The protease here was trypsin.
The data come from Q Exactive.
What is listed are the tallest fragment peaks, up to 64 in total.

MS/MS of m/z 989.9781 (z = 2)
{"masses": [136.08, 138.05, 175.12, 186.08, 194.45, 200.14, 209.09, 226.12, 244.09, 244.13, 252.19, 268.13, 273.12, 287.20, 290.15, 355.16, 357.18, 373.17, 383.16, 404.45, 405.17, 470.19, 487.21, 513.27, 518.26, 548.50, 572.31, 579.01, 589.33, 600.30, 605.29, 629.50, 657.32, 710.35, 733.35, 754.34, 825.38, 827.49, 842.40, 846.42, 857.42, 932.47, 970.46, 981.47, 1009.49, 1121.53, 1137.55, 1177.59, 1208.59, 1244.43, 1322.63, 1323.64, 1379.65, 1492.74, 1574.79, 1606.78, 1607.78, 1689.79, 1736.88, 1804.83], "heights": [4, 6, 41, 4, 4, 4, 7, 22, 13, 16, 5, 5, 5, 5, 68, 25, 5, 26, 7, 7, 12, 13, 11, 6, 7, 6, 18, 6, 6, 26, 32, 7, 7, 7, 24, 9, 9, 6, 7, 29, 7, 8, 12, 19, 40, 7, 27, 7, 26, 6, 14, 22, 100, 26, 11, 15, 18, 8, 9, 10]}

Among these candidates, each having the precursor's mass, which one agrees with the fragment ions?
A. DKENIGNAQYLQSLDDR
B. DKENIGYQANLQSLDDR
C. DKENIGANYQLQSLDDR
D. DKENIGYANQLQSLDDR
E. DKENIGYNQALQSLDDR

Option A.

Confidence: high
Fragment matches: 175.12 is y1; 290.15 is y2; 405.17 is y3; 518.26 is y4; 605.29 is y5; 733.35 is y6; 846.42 is y7; 1009.49 is y8; 1137.55 is y9; 1208.59 is y10; 1322.63 is y11; 1379.65 is y12; 1492.74 is y13; 1606.78 is y14; 932.47 is y16^2; 244.13 is b2; 373.17 is b3; 487.21 is b4; 600.30 is b5; 657.32 is b6; 842.40 is b8; 970.46 is b9; 1574.79 is b14; 1689.79 is b15; 1804.83 is b16; 273.12 is y2-17; 226.12 is b2-18; 355.16 is b3-18; 470.19 is b4-17; 754.34 is b7-17; 825.38 is b8-17; 572.31 is a5; 981.47 is p-17^2; 244.09 is EN internal; 357.18 is ENI internal; 136.08 is imm(Y); 1323.64 is y11 iso1; 1607.78 is y14 iso1